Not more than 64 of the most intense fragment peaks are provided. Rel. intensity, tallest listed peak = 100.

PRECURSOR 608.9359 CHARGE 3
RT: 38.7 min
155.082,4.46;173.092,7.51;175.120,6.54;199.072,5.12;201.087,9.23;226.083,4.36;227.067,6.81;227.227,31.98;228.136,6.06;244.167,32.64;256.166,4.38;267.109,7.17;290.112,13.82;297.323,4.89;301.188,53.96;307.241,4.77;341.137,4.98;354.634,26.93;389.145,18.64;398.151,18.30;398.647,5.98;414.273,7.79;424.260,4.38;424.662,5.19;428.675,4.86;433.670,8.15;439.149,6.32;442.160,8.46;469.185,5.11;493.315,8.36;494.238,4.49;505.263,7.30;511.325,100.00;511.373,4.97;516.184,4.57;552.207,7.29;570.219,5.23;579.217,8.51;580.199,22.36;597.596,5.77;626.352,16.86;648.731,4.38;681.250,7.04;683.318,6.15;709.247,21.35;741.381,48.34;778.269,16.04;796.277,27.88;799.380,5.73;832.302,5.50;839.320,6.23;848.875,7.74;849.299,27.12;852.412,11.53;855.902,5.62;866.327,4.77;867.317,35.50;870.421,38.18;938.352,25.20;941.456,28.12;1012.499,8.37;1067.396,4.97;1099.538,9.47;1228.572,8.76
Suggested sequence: QDSEHESAAEDDPLGPK
Confidence: almost certain, 99%
Modifications: none; Elemental formula: C74H113N21O33; Bonds covered: 13 of 16; Protein match: Zgc:55673 protein (lsm14b, A8E580); Species: Danio rerio; Neutral mass: 1823.786 Da; Stretches of unproven order: D2-E4, P16-K17
Peak annotations:
155.082,4.46 "int. GP";173.092,7.51 "int. AE-CO";175.120,6.54 "unassigned";199.072,5.12 "unassigned";201.087,9.23 "int. AE";226.083,4.36 "b2-H2O";227.067,6.81 "b2-NH3";227.227,31.98 "unassigned";228.136,6.06 "unassigned";244.167,32.64 "y2";256.166,4.38 "y5++";267.109,7.17 "int. EH";290.112,13.82 "b5-H2O++";297.323,4.89 "unassigned";301.188,53.96 "y3";307.241,4.77 "unassigned";341.137,4.98 "unassigned";354.634,26.93 "b6-H2O++";389.145,18.64 "unassigned";398.151,18.30 "b7-H2O++";398.647,5.98 "unassigned";414.273,7.79 "y4";424.260,4.38 "unassigned";424.662,5.19 "unassigned";428.675,4.86 "unassigned";433.670,8.15 "b8-H2O++";439.149,6.32 "unassigned";442.160,8.46 "b4-H2O";469.185,5.11 "b9-H2O++";493.315,8.36 "unassigned";494.238,4.49 "unassigned";505.263,7.30 "unassigned";511.325,100.00 "y5";511.373,4.97 "unassigned";516.184,4.57 "unassigned";552.207,7.29 "unassigned";570.219,5.23 "unassigned";579.217,8.51 "b5-H2O";580.199,22.36 "b5-NH3";597.596,5.77 "unassigned";626.352,16.86 "y6";648.731,4.38 "b12-H2O++";681.250,7.04 "unassigned";683.318,6.15 "y13++";709.247,21.35 "b6-NH3";741.381,48.34 "y7";778.269,16.04 "unassigned";796.277,27.88 "b7-NH3";799.380,5.73 "unassigned";832.302,5.50 "unassigned";839.320,6.23 "unassigned";848.875,7.74 "y16++";849.299,27.12 "unassigned";852.412,11.53 "y8-H2O";855.902,5.62 "unassigned";866.327,4.77 "b8-H2O";867.317,35.50 "b8-NH3";870.421,38.18 "y8";938.352,25.20 "b9-NH3";941.456,28.12 "y9";1012.499,8.37 "y10";1067.396,4.97 "b10-NH3";1099.538,9.47 "y11";1228.572,8.76 "y12"

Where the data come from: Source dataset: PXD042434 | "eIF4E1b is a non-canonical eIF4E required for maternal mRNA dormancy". Origin (species): Danio rerio. Protein digestion was performed with trypsin. Fragmentation: HCD.